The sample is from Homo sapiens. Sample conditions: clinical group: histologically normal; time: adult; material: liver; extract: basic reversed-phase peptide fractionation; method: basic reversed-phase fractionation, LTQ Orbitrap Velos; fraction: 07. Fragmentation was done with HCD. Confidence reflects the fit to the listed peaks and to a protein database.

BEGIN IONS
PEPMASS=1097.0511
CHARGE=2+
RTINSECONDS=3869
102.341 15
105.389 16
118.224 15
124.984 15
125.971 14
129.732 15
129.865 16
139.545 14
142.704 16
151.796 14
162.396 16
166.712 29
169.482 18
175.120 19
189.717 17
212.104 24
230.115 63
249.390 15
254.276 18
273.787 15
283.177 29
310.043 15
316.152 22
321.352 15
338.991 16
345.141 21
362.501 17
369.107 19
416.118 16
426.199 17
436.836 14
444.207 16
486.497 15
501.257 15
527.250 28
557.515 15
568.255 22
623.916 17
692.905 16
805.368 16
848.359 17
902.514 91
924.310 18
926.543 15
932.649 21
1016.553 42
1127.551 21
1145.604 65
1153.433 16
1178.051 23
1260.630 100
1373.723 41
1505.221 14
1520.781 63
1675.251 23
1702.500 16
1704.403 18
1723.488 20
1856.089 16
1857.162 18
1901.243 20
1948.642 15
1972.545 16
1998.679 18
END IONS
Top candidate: AGTVDTQFIDENPELFQLR 0.99
PTMs: none
Formula: C97H149N25O33
Intensity explained: 41%
Protein: Pyruvate carboxylase, mitochondrial (PC, P11498)
Position in protein: 473-491
Neutral mass: 2192.088 Da
Explained peaks: 1260.630: y10+, 902.514: y7+, 1145.604: y9+, 230.115: b3+, 1520.781: y12+, 1016.553: y8+, 1373.723: y11+, 527.250: b6-H2O+, 212.104: b3-H2O+, 316.152: internal-TVD, 345.141: internal-DTQ, 175.120: y1+, 426.199: b5-H2O+, 444.207: b5+